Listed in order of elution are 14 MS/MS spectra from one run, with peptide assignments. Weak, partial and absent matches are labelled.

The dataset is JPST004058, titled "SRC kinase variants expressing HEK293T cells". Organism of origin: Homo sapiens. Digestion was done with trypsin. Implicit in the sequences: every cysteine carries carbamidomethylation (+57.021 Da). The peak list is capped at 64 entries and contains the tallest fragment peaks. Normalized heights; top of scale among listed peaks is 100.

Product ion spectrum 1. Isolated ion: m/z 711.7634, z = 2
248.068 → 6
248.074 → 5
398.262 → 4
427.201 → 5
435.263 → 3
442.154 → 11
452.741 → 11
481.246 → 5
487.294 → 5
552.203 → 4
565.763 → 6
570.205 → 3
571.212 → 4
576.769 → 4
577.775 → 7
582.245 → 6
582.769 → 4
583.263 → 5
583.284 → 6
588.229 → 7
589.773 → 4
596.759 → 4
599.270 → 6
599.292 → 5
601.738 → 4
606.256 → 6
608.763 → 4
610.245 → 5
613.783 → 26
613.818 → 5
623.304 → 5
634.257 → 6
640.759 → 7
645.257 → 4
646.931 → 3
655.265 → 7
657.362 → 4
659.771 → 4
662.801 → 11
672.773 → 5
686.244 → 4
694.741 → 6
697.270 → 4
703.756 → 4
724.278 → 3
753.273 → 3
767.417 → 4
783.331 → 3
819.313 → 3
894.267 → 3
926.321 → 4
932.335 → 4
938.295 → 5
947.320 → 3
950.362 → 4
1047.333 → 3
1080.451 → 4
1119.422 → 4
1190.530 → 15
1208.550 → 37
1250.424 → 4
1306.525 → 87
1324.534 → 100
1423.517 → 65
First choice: SCGHQT(ph)SASS(ph)LK
Certainty: 0.30
Competing matches: SCGHQT(ph)SAS(ph)SLK (0.20); SCGHQTS(ph)ASS(ph)LK (0.15); SCGHQTS(ph)AS(ph)SLK (0.10)
These differ only in where the modification sits.
Neutral mass: 1421.512 Da
Fragment assignments under the best match: 427.201 = y3 +S(ph)LK, 588.229 = y10++, 248.068 = b2 +SC, 442.154 = b4 +GH, 570.205 = b5 +Q, 487.294 = y5-H3PO4, 655.265 = y6-NH3, 552.203 = b5-H2O

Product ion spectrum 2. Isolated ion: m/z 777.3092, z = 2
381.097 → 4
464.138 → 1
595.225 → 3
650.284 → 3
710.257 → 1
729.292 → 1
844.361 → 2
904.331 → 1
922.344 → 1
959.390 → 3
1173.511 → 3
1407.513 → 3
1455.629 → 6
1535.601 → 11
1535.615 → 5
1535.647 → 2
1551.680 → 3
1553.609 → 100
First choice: VS(ph)SQIDTQDS(ph)SVK
Certainty: 0.20
Competing matches: VS(ph)SQIDTQDSS(ph)VK (0.15); VSS(ph)QIDTQDS(ph)SVK (0.15); VSS(ph)QIDTQDSS(ph)VK (0.15)
These differ only in where the modification sits.
Neutral mass: 1552.604 Da
Fragment assignments under the best match: 844.361 = y7, 959.390 = y8 +D, 1407.513 = b12, 922.344 = b8-NH3, 1553.609 = prec

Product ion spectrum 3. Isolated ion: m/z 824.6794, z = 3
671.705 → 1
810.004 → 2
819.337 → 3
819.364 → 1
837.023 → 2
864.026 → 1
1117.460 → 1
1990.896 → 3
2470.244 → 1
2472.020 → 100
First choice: THY(ph)PAQQGEY(ph)QTHQPVYHK
Certainty: 0.25
Competing matches: THY(ph)PAQQGEYQTHQPVY(ph)HK (0.20); THYPAQQGEY(ph)QTHQPVY(ph)HK (0.05)
These differ only in where the modification sits.
Neutral mass: 2471.016 Da
Fragment assignments under the best match: 1990.896 = y16, 1117.460 = y17++ +Y(ph), 2472.020 = prec

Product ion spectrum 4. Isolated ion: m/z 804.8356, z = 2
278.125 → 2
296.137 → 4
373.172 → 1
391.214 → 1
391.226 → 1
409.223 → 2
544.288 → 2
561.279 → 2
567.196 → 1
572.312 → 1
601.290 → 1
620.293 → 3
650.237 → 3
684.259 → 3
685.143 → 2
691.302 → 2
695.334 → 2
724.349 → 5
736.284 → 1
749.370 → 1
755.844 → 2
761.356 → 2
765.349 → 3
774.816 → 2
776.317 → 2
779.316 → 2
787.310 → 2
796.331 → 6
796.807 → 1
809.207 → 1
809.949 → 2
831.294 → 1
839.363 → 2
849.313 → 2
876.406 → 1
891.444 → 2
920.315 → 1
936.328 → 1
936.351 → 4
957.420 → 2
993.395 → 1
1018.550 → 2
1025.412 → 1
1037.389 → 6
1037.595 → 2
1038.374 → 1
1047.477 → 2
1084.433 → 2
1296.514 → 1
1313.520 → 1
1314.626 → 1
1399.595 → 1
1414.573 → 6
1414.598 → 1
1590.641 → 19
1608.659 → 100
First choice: GHTLYTSDY(ph)TNEK
Certainty: 0.98
Competing matches: nothing close
Precursor error: +3.8 ppm
Neutral mass: 1607.657 Da
Fragment assignments: 849.313 = y6, 936.328 = y7 +S, 1037.389 = y8 +T, 1313.520 = y10 +LY, 1414.573 = y11 +T, 776.317 = y12++ +H, 296.137 = b3 +GHT, 409.223 = b4 +L, 373.172 = y3-NH3, 831.294 = y6-H2O, 1296.514 = y10-NH3, 278.125 = b3-H2O, 391.214 = b4-H2O, 755.844 = prec-H3PO4++, 796.331 = prec-NH3++, 1608.659 = prec

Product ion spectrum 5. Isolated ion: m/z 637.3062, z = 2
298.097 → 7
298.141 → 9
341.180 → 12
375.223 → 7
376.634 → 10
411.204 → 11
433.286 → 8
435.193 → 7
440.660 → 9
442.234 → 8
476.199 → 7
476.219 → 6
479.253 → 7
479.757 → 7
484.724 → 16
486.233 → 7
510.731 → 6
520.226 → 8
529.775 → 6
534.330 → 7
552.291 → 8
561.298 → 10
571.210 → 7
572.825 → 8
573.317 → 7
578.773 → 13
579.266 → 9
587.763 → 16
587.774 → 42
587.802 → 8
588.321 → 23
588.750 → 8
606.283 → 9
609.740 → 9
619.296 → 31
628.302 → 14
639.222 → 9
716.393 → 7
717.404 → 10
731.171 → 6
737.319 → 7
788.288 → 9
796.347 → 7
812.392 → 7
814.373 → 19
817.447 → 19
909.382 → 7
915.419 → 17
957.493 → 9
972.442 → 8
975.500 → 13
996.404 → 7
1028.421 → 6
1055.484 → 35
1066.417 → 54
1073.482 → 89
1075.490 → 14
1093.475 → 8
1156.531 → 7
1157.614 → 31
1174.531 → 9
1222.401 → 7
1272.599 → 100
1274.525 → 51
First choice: VTTGTSNT(ph)TAIK
Certainty: 0.40
Competing matches: VTTGTSNTT(ph)AIK (0.25); VTTGTS(ph)NTTAIK (0.25)
These differ only in where the modification sits.
Neutral mass: 1272.598 Da
Fragment assignments under the best match: 814.373 = y7, 915.419 = y8 +T, 972.442 = y9 +G, 1073.482 = y10 +T, 1174.531 = y11 +T, 587.774 = y11++, 716.393 = y7-H3PO4, 817.447 = y8-H3PO4, 975.500 = y10-H3PO4, 1055.484 = y10-H2O, 1156.531 = y11-H2O, 578.773 = y11-H2O++, 579.266 = y11-NH3++, 341.180 = b4-H2O, 442.234 = b5-H2O, 996.404 = b10-H2O, 588.321 = prec-H3PO4++, 628.302 = prec-H2O++

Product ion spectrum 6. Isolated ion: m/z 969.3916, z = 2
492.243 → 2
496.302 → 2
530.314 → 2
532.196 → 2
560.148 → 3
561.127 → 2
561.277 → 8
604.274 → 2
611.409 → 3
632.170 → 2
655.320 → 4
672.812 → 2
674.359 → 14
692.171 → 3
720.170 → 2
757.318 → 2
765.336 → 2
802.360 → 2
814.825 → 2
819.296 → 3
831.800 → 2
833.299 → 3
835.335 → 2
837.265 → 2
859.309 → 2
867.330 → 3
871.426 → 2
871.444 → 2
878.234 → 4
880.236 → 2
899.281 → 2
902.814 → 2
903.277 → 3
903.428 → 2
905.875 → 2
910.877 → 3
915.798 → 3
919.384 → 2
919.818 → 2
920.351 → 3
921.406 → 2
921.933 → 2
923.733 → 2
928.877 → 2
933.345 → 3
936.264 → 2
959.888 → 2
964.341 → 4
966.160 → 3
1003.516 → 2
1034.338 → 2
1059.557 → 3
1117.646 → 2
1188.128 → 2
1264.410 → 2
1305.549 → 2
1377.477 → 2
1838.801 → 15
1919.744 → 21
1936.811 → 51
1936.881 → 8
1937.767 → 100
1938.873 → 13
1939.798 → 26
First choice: SDY(ph)NCTGGTEVLANSNR
Certainty: 0.80
Competing matches: S(ph)DYNCTGGTEVLANSNR (0.10)
These differ only in where the modification sits.
Neutral mass: 1936.769 Da
Fragment assignments under the best match: 561.277 = y5, 674.359 = y6 +L, 1003.516 = y9 +TEV, 560.148 = b4, 720.170 = b5 +C, 878.234 = b7 +TG, 1264.410 = b11, 1377.477 = b12 +L, 692.171 = a5, 1937.767 = prec

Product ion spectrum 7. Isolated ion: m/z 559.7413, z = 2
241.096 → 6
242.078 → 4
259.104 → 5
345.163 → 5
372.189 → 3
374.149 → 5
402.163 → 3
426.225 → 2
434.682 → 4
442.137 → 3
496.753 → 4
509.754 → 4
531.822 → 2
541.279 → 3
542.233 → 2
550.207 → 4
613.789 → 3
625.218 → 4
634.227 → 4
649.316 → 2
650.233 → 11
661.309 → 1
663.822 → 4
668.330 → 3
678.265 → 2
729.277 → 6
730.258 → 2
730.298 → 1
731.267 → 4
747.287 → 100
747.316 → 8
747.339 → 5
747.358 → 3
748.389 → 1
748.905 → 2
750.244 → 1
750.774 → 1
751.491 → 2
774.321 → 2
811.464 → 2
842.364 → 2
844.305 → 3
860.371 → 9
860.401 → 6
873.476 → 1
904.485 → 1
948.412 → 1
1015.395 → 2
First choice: NGSIPTY(ph)MR
Certainty: 0.90
Competing matches: nothing close
Precursor error: +4.7 ppm
Neutral mass: 1117.468 Da
Fragment assignments: 650.233 = y4, 747.287 = y5 +P, 374.149 = y5++, 860.371 = y6 +I, 259.104 = b3 +NGS, 372.189 = b4 +I, 729.277 = y5-H2O, 730.258 = y5-NH3, 842.364 = y6-H2O, 241.096 = b3-H2O, 242.078 = b3-NH3, 442.137 = internal-PTY(ph)

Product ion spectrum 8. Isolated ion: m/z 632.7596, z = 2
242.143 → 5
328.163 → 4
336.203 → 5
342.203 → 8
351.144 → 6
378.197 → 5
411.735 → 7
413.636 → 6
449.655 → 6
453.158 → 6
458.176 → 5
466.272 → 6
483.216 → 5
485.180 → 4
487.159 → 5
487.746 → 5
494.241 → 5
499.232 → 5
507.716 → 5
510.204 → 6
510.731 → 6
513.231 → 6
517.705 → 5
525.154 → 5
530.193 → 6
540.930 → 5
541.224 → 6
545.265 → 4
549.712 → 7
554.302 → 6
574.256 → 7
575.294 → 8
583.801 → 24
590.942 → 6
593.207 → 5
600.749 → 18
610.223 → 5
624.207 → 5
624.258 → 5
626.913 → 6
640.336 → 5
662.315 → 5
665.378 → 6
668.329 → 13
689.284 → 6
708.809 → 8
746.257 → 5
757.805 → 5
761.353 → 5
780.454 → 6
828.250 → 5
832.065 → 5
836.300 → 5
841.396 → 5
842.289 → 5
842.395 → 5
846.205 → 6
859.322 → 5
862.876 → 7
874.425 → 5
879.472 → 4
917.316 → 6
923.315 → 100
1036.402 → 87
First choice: VELPTCM(ox)Y(ph)R
Certainty: 0.90
Competing matches: nothing close
Precursor error: +1.4 ppm
Neutral mass: 1263.505 Da
Fragment assignments: 413.636 = y5++, 923.315 = y6 +P, 1036.402 = y7 +L, 342.203 = b3 +VEL, 859.322 = y6-CH4SO, 453.158 = y6-H2O++

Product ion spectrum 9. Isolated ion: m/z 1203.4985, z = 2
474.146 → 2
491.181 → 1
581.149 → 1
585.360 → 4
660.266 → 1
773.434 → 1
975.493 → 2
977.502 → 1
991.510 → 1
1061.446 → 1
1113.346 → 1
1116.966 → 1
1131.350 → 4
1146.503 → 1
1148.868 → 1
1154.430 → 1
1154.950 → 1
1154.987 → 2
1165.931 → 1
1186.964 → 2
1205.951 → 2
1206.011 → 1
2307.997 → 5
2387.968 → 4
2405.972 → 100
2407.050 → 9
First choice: SSSNDSVDEET(ph)AESDTSPVLEK
Certainty: 0.25
Competing matches: SSSNDS(ph)VDEETAESDTSPVLEK (0.25)
These differ only in where the modification sits.
Neutral mass: 2404.982 Da
Fragment assignments under the best match: 585.360 = y5, 773.434 = y7 +TS, 975.493 = y9 +SD, 491.181 = b5, 474.146 = b5-NH3, 2405.972 = prec

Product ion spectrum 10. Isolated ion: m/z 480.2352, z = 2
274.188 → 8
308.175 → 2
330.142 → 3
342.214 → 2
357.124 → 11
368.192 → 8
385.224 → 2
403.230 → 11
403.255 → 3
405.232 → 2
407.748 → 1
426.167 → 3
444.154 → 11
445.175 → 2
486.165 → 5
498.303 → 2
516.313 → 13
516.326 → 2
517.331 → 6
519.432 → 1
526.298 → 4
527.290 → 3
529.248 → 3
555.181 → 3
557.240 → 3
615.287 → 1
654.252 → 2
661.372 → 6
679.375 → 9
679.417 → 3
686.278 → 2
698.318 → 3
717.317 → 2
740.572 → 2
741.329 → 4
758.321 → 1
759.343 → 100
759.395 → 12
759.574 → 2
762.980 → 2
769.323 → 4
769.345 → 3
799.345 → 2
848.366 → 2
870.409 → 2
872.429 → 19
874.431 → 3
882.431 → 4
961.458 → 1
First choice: SLY(ph)IEVR
Certainty: 0.99
Competing matches: nothing close
Precursor error: +3.5 ppm
Neutral mass: 958.456 Da
Fragment assignments: 274.188 = y2 +VR, 403.230 = y3 +E, 516.313 = y4 +I, 759.343 = y5 +Y(ph), 872.429 = y6 +L, 444.154 = b3 +SLY(ph), 557.240 = b4 +I, 686.278 = b5 +E, 385.224 = y3-H2O, 498.303 = y4-H2O, 741.329 = y5-H2O, 486.165 = internal-Y(ph)IE

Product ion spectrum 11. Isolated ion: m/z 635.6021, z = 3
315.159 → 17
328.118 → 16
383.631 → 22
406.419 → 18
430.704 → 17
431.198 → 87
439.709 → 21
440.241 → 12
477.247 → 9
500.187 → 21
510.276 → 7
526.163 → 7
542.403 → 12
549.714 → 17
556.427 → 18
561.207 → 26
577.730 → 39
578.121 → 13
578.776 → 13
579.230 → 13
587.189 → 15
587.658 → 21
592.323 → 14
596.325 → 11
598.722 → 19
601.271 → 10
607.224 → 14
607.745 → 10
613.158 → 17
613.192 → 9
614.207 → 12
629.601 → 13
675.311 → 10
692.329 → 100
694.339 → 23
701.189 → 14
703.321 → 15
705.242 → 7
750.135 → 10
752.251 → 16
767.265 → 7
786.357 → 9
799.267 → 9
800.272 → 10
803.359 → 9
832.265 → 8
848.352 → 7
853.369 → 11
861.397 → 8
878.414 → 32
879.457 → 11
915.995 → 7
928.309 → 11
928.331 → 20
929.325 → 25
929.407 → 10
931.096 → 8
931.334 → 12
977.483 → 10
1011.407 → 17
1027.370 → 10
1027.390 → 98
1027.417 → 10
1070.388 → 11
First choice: RS(ph)SDSWEVWGSASTNR
Certainty: 0.45
Competing matches: RSS(ph)DSWEVWGSASTNR (0.35); RSSDS(ph)WEVWGSASTNR (0.05)
These differ only in where the modification sits.
Neutral mass: 1903.784 Da
Fragment assignments under the best match: 477.247 = y4, 692.329 = y7 +GSA, 878.414 = y8 +W, 439.709 = y8++, 977.483 = y9 +V, 526.163 = b4, 613.192 = b5 +S, 799.267 = b6 +W, 928.309 = b7 +E, 1027.390 = b8 +V, 675.311 = y7-NH3, 861.397 = y8-NH3, 430.704 = y8-H2O++, 431.198 = y8-NH3++, 929.407 = b8-H3PO4, 598.722 = b9-NH3++, 629.601 = prec-H2O+++

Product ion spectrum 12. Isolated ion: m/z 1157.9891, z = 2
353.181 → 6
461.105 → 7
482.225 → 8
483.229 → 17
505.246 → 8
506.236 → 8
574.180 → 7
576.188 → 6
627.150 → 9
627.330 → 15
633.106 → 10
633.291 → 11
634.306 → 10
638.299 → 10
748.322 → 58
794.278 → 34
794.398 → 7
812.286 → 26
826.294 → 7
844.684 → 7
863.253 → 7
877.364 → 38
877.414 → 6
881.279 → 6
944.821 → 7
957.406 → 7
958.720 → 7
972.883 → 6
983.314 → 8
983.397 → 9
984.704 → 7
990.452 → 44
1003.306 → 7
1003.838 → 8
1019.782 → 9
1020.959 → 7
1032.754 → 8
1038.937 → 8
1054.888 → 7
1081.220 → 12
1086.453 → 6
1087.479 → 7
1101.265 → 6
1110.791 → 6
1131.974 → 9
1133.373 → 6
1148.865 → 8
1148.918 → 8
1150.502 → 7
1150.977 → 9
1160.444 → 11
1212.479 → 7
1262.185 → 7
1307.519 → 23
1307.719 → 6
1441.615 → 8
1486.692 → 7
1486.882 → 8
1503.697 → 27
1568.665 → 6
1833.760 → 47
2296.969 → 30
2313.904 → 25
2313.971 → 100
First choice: (pyro)-QQIESY(ph)PTDSILEDQSDQR
Certainty: 0.90
Competing matches: nothing close
Precursor error: -0.1 ppm
Neutral mass: 2313.964 Da
Fragment assignments: 505.246 = y4, 633.291 = y5 +Q, 748.322 = y6 +D, 877.364 = y7 +E, 990.452 = y8 +L, 1503.697 = y13, 1833.760 = y15 +SY(ph), 353.181 = b3 +(pyro)-QQI, 482.225 = b4 +E, 812.286 = b6 +SY(ph), 972.883 = y16-H2O++, 794.278 = b6-H2O, 1307.519 = b11-H2O

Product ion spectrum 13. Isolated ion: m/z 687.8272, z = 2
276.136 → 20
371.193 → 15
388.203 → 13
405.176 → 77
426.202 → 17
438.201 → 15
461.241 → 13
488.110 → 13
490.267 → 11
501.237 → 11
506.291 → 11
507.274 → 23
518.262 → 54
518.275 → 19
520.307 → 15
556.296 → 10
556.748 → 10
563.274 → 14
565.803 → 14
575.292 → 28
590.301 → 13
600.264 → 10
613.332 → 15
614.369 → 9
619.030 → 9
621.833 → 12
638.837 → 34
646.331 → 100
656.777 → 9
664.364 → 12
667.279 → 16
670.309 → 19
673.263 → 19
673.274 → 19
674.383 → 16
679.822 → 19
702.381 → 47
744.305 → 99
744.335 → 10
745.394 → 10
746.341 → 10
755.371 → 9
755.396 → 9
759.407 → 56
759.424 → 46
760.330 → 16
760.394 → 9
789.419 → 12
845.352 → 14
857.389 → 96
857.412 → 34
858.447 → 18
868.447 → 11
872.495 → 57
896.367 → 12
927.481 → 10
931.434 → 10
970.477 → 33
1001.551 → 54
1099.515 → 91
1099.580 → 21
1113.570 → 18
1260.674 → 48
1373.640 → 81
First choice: FQELLAS(ph)PAYR
Certainty: 0.99
Competing matches: nothing close
Precursor error: +1.3 ppm
Neutral mass: 1373.640 Da
Fragment assignments: 673.274 = y5, 744.305 = y6 +A, 857.389 = y7 +L, 970.477 = y8 +L, 1099.515 = y9 +E, 276.136 = b2 +FQ, 405.176 = b3 +E, 518.262 = b4 +L, 702.381 = b6 +LA, 575.292 = y5-H3PO4, 646.331 = y6-H3PO4, 759.407 = y7-H3PO4, 872.495 = y8-H3PO4, 1001.551 = y9-H3PO4, 501.237 = b4-NH3, 613.332 = b5-H2O, 868.447 = b8-H3PO4, 490.267 = a4, 674.383 = a6, 638.837 = prec-H3PO4++, 371.193 = internal-QEL

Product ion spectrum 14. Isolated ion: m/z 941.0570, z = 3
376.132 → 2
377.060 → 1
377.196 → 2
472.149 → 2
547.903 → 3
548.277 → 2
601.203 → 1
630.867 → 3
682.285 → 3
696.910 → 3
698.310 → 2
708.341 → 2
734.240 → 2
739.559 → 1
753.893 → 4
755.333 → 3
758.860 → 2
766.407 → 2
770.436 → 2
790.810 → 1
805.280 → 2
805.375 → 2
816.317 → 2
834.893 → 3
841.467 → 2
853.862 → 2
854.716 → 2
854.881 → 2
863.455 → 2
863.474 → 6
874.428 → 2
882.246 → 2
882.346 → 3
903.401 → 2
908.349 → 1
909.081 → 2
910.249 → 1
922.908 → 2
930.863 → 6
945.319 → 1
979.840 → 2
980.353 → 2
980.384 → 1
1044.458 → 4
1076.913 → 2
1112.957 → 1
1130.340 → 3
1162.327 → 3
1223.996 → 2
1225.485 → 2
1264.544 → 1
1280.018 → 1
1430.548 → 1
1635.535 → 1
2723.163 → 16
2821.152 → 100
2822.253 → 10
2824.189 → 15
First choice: FDIY(ph)DPFHPTDEAYS(ph)PPPAPEQK
Certainty: 0.65
Competing matches: FDIY(ph)DPFHPTDEAY(ph)SPPPAPEQK (0.25)
These differ only in where the modification sits.
Neutral mass: 2820.149 Da
Fragment assignments under the best match: 766.407 = y7, 863.455 = y8 +P, 1264.544 = y11 +AYS(ph), 853.862 = y15++, 1044.458 = y18++ +PFH, 1280.018 = y21++ +IY(ph)D, 734.240 = b5, 979.840 = b15++, 1076.913 = b17++ +PP, 548.277 = y10-H3PO4++, 601.203 = b4-H2O, 930.863 = b15-H3PO4++